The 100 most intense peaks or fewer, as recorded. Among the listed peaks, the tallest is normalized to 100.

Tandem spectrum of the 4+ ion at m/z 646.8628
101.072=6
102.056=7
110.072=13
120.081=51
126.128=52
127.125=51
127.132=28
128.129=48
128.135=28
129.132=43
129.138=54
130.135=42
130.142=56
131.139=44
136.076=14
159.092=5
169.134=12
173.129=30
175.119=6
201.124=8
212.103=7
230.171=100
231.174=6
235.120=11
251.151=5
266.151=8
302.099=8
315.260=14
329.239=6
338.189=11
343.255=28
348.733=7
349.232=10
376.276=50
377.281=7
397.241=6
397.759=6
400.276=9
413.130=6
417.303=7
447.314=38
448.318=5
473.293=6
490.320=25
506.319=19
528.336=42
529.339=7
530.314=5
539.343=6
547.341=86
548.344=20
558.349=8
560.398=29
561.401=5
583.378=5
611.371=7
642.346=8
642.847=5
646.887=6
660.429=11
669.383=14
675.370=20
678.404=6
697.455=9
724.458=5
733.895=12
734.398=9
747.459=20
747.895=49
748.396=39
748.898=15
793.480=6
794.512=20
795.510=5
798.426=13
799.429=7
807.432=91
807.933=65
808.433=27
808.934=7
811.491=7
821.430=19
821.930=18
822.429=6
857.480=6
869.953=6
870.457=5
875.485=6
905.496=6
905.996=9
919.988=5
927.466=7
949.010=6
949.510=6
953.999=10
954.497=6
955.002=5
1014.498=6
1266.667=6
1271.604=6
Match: (+229.16)-LYYEESLRPNFPVSIGNK(+229.16) (prob. 99%)
Mods: a TMT 6/10/11-plex tag on the N-terminus and a TMT 6/10/11-plex tag on K18
Formula: C114[13C]8H188N26[15N]2O33
Error: +4.6 ppm
Explained intensity: 63%
Bond coverage: 15 of 17
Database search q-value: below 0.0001
Measured neutral mass: 2583.422 Da
Order not fixed by the main ion series: L7-R8, P9-N10
Fragment assignments: 230.171 tag ion, 547.341 y(3), 130.142 reporter, 129.138 reporter, 126.128 reporter, 120.081 imm(F), 127.125 reporter, 376.276 y(1), 747.895 b(10) 2+, 128.129 reporter, 131.139 reporter, 129.132 reporter, 130.135 reporter, 748.396 b(10) 2+ M+1, 128.135 reporter, 127.132 reporter, 343.255 b(1), 490.320 y(2), 747.459 y(5), 548.344 y(3) M+1, 506.319 b(2), 821.430 b(11) 2+, 821.930 b(11) 2+ M+1, 748.898 b(10) 2+ M+2, 315.260 a(1), 136.076 imm(Y), 669.383 b(3), 798.426 b(4), 660.429 y(4), 953.999 b(14)-H2O 2+, 642.346 b(8) 2+, 377.281 y(1) M+1, 799.429 b(4) M+1, 102.056 imm(E), 927.466 b(5), 1266.667 b(8)-NH3, 822.429 b(11) 2+ M+2, 231.174 tag ion M+1, 1014.498 b(6), 954.497 b(14)-H2O 2+ M+1, 473.293 y(2)-NH3, 869.953 b(12) 2+, 955.002 b(14)-H2O 2+ M+2, 530.314 y(3)-NH3, 642.847 b(8) 2+ M+1, 870.457 b(12) 2+ M+1

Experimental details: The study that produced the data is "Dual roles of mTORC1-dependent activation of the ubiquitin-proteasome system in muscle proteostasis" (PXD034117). Origin (species): Mus musculus. Proteins were proteolysed with trypsin. Tandem mass spectra were obtained on Q Exactive HF.